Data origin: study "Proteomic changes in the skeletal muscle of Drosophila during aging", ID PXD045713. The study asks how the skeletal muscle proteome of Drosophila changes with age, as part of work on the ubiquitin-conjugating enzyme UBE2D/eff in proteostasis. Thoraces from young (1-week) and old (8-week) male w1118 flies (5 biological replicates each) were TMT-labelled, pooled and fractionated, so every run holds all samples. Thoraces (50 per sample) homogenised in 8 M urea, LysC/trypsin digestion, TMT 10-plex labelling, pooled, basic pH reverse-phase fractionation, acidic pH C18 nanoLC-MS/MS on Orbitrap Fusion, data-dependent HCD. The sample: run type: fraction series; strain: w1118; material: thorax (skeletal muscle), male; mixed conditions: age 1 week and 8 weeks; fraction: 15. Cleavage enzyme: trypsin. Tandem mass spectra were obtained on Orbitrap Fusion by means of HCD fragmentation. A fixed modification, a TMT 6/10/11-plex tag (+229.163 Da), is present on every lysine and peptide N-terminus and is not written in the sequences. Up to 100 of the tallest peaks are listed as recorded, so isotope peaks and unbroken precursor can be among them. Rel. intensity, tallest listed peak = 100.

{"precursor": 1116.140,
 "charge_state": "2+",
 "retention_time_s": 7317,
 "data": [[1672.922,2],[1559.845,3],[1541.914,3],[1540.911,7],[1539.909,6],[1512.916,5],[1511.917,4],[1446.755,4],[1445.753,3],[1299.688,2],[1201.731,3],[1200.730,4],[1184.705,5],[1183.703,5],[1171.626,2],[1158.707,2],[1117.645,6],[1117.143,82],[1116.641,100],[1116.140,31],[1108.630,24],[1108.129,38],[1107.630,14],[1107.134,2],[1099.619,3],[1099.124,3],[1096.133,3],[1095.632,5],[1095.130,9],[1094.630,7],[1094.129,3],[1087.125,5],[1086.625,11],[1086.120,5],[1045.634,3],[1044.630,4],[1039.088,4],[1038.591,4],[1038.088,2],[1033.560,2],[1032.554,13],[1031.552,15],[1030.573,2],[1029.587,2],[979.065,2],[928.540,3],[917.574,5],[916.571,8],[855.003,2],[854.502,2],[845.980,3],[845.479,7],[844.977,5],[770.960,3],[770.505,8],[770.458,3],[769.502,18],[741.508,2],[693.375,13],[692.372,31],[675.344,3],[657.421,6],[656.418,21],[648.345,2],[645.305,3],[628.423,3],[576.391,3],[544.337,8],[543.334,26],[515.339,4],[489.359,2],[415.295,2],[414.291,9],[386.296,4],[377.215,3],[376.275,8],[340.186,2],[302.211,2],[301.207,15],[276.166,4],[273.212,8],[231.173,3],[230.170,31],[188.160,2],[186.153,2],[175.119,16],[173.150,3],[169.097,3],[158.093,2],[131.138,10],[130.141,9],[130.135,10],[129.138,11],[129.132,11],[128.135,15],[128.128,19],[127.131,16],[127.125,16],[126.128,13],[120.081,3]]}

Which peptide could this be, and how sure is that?
ALELLFQRPLEPAFTTR
Confidence: confident

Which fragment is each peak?
120.081 (imm. F), 126.128 (reporter), 127.125 (reporter), 127.131 (reporter), 128.128 (reporter), 128.135 (reporter), 129.132 (reporter), 129.138 (reporter), 130.135 (reporter), 130.141 (reporter), 131.138 (reporter), 158.093 (y1-17), 169.097 (PA internal), 175.119 (y1), 230.170 (cleaved tag), 231.173 (cleaved tag 13C), 273.212 (a1), 276.166 (y2), 301.207 (b1), 302.211 (b1 13C), 340.186 (PLE internal), 377.215 (y3), 386.296 (a2), 414.291 (b2), 415.295 (b2 13C), 515.339 (a3), 543.334 (b3), 544.337 (b3 13C), 628.423 (a4), 656.418 (b4), 657.421 (b4 13C), 675.344 (y6-17), 692.372 (y6), 693.375 (y6 13C), 741.508 (a5), 769.502 (b5), 770.458 (b11^2), 770.505 (b5 13C), 770.960 (b11^2 13C), 844.977 (y14^2), 845.479 (y14^2 13C), 845.980 (y14^2 13C2), 854.502 (b13^2), 855.003 (b13^2 13C), 916.571 (b6), 917.574 (b6 13C), 1031.552 (y9), 1032.554 (y9 13C), 1033.560 (y9 13C2), 1044.630 (b7), 1045.634 (b7 13C), 1107.134 (p-18^2), 1107.630 (p-17^2), 1116.140 (p^2), 1183.703 (b8-17), 1184.705 (b8-17 13C), 1200.730 (b8), 1201.731 (b8 13C), 1445.753 (y12-17), 1446.755 (y12-17 13C), 1511.917 (a11), 1512.916 (a11 13C), 1539.909 (b11), 1540.911 (b11 13C), 1541.914 (b11 13C2)